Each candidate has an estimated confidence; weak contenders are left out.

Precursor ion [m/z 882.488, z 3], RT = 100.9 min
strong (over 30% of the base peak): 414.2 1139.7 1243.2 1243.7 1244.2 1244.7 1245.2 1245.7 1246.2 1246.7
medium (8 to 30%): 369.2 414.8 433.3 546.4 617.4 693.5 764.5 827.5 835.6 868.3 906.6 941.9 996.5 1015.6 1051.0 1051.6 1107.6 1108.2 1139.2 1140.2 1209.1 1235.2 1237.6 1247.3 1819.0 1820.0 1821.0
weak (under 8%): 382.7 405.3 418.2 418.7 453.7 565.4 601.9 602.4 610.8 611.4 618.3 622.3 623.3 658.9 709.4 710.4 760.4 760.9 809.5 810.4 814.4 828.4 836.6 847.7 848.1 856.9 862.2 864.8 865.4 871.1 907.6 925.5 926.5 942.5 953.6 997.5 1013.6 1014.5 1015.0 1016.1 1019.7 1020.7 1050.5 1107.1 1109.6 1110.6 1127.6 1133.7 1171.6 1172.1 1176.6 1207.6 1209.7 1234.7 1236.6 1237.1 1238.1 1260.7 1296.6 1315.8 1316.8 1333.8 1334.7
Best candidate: (tmtpro)-QIAFAALNSLWLADTSGGRPPR
Assignment confidence: 0.99
Not ruled out: n/a
Calculated mass: 2644.4410 Da | Matched intensity: 25% | Cleavages seen: 14 of 21 | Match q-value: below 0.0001 | From protein: TolB protein (KY5_0227c, A0A291Q171) | Protein positions: 379-400 | Organism: Streptomyces formicae | Residues the ladder does not order: S9-L10, T15-R19, P20-R22
Peak labels:
m/z 369.2: y3
m/z 405.3: a1
m/z 414.2: y8 2+
m/z 433.3: b1
m/z 546.4: b2
m/z 565.4: y5-NH3
m/z 617.4: b3
m/z 618.3: b3 iso1
m/z 709.4: y7-NH3
m/z 760.4: b11 2+
m/z 764.5: b4
m/z 809.5: y8-H2O
m/z 810.4: y8-NH3
m/z 827.5: y8
m/z 828.4: y8 iso1
m/z 835.6: b5
m/z 836.6: b5 iso1
m/z 906.6: b6
m/z 907.6: b6 iso1
m/z 925.5: y9-NH3
m/z 926.5: y9-NH3 iso1
m/z 941.9: y18 2+
m/z 942.5: y9
m/z 996.5: y10-NH3
m/z 997.5: y10-NH3 iso1
m/z 1013.6: y10
m/z 1014.5: y10 iso1
m/z 1015.0: y19 2+
m/z 1019.7: b7
m/z 1020.7: b7 iso1
m/z 1051.0: y20 2+
m/z 1107.1: y21 2+
m/z 1109.6: y11-NH3
m/z 1110.6: y11-NH3 iso1
m/z 1133.7: b8
m/z 1139.2: b19 2+
m/z 1315.8: b10-H2O
m/z 1316.8: b10-NH3
m/z 1333.8: b10
m/z 1334.7: b10 iso1
m/z 1819.0: b14

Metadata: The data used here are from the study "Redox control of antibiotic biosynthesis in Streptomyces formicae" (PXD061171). Source species: Streptomyces formicae. Experimental condition: material: whole-cell biomass; medium: SFM agar; time: 5 days growth. Enzyme: trypsin. Instrument: Orbitrap Eclipse, CID. Low-resolution MS/MS; allow 0.5 m/z on fragment masses.